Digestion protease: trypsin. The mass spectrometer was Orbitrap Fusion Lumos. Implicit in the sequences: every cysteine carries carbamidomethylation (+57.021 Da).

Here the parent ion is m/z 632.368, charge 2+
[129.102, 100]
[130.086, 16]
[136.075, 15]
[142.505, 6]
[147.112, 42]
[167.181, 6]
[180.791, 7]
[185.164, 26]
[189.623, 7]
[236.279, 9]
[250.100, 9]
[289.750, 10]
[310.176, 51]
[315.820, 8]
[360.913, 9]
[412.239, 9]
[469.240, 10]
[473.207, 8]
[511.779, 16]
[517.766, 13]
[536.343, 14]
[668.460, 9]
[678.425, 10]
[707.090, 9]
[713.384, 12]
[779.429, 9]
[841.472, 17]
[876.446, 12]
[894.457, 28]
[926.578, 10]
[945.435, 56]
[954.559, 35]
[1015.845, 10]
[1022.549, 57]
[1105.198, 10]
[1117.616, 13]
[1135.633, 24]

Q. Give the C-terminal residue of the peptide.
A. Lysine, K.

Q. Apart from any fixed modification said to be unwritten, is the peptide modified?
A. The answer is no.

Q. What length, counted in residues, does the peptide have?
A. 10 residues in total.

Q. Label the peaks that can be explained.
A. y1 +K = 147.112; y2 +Y = 310.176; y4 +LI = 536.343; y6 +QD = 779.429; y7 +D = 894.457; y8 +K = 1022.549; y8++ = 511.779; y9 +I = 1135.633; b7 = 841.472; b8 +I = 954.559; b9 +Y = 1117.616; y1-H2O = 129.102; y1-NH3 = 130.086; y7-H2O = 876.446; b7-H2O++ = 412.239; immonium Y = 136.075

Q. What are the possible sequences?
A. KIKDQDLIYK, 99%

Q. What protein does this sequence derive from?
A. Uncharacterized protein (Fjoh_1047, A5FL37), residues 82 to 91.

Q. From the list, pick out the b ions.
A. b7, b8 and b9.